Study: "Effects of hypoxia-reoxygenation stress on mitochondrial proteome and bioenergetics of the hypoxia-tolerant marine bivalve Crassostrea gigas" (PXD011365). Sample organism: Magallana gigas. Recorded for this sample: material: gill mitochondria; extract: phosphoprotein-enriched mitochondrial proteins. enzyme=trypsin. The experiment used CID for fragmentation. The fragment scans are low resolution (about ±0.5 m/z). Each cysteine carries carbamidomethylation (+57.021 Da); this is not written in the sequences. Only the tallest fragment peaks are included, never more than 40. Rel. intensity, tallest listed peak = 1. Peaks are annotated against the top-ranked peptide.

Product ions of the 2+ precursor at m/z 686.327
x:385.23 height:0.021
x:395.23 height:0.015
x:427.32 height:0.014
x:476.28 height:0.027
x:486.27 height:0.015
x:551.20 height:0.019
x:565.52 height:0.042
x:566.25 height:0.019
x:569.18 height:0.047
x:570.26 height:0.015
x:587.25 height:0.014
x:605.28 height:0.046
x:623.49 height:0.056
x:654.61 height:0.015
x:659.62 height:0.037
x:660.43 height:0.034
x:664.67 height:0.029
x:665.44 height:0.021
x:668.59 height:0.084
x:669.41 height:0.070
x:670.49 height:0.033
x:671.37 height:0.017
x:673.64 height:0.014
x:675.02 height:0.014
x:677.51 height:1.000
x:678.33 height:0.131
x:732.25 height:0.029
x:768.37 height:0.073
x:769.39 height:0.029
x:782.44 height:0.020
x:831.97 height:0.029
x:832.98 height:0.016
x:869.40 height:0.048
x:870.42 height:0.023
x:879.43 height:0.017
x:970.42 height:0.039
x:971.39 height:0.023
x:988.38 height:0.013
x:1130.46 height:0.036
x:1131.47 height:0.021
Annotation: 476.28 [y4], 605.28 [y5], 768.37 [y6], 869.40 [y7], 970.42 [y8], 1130.46 [y9], 677.51 [parent-H2O++], 769.39 [y6 M+1], 870.42 [y7 M+1], 971.39 [y8 M+1], 1131.47 [y9 M+1]
Best match: QLCTTYESELK
ID confidence: firm, 99%
Chemical formula: C58H94N14O22S | Order not fixed by the main ion series: Q1-L2, S8-K11